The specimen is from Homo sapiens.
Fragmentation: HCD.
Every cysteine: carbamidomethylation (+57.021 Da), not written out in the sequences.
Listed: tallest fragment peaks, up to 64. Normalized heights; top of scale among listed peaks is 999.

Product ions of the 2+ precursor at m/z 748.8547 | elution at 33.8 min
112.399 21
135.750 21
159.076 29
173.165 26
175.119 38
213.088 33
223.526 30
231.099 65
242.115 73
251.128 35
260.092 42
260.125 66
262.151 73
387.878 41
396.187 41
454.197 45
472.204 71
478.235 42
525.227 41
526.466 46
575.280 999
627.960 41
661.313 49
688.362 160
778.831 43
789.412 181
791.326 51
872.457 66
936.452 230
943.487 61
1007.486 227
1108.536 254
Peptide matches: {"SATETAM[Oxidation]TLPSESR": "99%"}
Chemical formula: C59H101N17O26S
Calculated mass: 1495.6824 Da
Error: +8.3 ppm
Explained intensity: 81%
Backbone bonds with an ion: 10 of 13
Source protein: Leucine-rich repeat-containing protein 40 (LRRC40, Q9H9A6)
Position in protein: 379-392
Observed mass: 1495.695 Da
Order taken from the database: S1-A2, P10-E12
Fragment ions:
575.280	y5
1108.536	y10
936.452	y8
1007.486	y9
789.412	y7
688.362	y6
242.115	b3-H2O
262.151	y2
472.204	b5-H2O
260.125	b3
231.099	internal-TE
943.487	y9-CH4SO
791.326	b8-H2O
175.119	y1
213.088	internal-TE-H2O
159.076	b2